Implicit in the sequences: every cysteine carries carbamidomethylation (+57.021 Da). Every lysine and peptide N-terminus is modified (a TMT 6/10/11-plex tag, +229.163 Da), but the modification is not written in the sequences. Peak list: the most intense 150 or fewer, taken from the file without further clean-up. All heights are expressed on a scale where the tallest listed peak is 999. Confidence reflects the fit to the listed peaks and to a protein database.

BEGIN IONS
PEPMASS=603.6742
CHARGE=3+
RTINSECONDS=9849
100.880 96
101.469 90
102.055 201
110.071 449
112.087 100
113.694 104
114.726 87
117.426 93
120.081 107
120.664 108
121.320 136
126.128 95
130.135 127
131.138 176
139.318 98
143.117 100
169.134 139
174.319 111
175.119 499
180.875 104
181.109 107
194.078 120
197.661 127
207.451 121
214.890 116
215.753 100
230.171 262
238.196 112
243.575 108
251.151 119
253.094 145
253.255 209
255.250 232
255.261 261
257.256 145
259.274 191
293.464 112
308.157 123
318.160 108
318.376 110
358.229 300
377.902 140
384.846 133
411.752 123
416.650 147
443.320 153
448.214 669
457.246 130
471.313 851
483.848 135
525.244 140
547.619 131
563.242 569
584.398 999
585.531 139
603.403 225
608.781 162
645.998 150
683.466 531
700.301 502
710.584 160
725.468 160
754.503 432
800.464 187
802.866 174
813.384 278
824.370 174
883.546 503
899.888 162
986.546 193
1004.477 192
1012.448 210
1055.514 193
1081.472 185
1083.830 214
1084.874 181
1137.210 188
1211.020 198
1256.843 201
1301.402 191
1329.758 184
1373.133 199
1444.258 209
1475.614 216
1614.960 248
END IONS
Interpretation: AGILVAEILHDASDR (confident)
Theoretical neutral mass: 1807.9995 Da; Mass error: +0.7 ppm; Bond coverage: 11 of 14; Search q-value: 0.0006; Neutral mass: 1808.001 Da; Stretches of unproven order: A1-G2, A12-D14
Interpreted peaks: y1 at 175.119 | y4 at 448.214 | y5 at 563.242 | y6 at 700.301 | y7 at 813.384 | y9 at 1055.514 | b2 at 358.229 | b3 at 471.313 | b4 at 584.398 | b5 at 683.466 | b6 at 754.503 | b7 at 883.546 | a3 at 443.320 | LH internal at 251.151 | HD internal at 253.094 | immonium E at 102.055 | immonium H at 110.071 | immonium R-NH3 at 112.087 | tag ion at 230.171 | tag reporter at 126.128 | tag reporter at 130.135 | tag reporter at 131.138

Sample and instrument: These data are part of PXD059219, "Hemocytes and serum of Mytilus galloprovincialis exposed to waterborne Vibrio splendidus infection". Sample source (organism): Mytilus galloprovincialis. Sample conditions: run type: fraction series; material: hemocytes; tmt mix: 5 control and 5 Vibrio splendidus infected pools; fraction: high pH fraction 5. Peptides were produced with trypsin as the protease. Instrument = LTQ Orbitrap Elite.